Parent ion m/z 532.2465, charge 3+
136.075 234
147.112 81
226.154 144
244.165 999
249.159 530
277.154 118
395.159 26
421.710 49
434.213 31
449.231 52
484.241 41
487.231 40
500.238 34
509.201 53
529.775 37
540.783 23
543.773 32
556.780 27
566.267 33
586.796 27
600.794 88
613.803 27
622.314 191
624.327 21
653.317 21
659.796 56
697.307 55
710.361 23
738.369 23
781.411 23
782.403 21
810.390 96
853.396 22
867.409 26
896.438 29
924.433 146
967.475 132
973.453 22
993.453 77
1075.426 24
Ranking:
1) YIADKHNMLGGC(triox)PK: good
Precursor error: -6.4 ppm
Explained intensity: 67%
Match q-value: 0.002
Protein: Glutathione S-transferase class-mu 26 kDa isozyme (P08515)
Observed mass: 1593.718 Da
Peak assignments: 244.165 (y2), 249.159 (a2), 136.075 (Imm-Y), 226.154 (y2-18), 277.154 (b2), 600.794 (b11^2), 147.112 (y1), 659.796 (y12^2), 509.201 (y5), 421.710 (b7^2), 487.231 (b8^2), 543.773 (b9^2), 395.159 (y3), 710.361 (b6-18), 973.453 (b8)

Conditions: This sample is of Mus musculus origin. Conditions of this sample: material: neutrophils; treatment: fMLP; bait GST-Rac1-G15A; extract: GST-Rac1-G15A pull-down, high-pH reversed-phase fractions. Proteolytic enzyme: trypsin. Instrument = Orbitrap Fusion Lumos; fragmentation = HCD.